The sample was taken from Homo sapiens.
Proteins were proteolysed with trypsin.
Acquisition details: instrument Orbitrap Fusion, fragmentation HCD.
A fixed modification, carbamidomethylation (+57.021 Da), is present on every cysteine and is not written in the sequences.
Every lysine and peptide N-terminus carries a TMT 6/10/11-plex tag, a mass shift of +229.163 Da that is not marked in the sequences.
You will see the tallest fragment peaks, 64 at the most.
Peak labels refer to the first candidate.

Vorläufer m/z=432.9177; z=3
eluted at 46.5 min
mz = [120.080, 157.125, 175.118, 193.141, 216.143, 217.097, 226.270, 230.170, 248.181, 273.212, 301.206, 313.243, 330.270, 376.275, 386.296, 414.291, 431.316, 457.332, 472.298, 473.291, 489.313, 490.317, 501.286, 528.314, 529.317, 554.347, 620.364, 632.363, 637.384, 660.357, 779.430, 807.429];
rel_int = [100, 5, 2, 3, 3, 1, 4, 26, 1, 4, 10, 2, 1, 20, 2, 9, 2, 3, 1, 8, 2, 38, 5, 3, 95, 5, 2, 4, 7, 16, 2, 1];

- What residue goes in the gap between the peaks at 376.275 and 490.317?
  The residue matching the gap of 114.042 is asparagine (N), residue mass 114.043.

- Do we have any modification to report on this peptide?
  No, none to report.

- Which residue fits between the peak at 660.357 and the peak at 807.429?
  The observed gap, 147.072, agrees with the residue mass of phenylalanine (F), 147.068.

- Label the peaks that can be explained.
  y1 +K = 376.28 | y2 +N = 490.32 | y3 +F = 637.38 | b1 +A = 301.21 | b2 +I = 414.29 | b3 +D = 529.32 | b4 +M = 660.36 | b5 +F = 807.43 | y2-NH3 = 473.29 | y3-NH3 = 620.36 | a1 = 273.21 | a2 = 386.30 | a4 = 632.36 | a5 = 779.43 | immonium F = 120.08 | intact tag = 230.17

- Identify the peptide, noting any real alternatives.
  AIDMFNK
Confidence: high, 99%

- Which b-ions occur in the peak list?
  b1, b2, b3, b4 and b5.

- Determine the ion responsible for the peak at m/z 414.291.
  The ion b2 gives the peak at m/z 414.291; it corresponds to the first 2 residues (AI), charge 1+.

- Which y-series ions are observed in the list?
  y1, y2 and y3.

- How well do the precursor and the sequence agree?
  Theory gives m/z 432.9177; the error is then -0.1 ppm.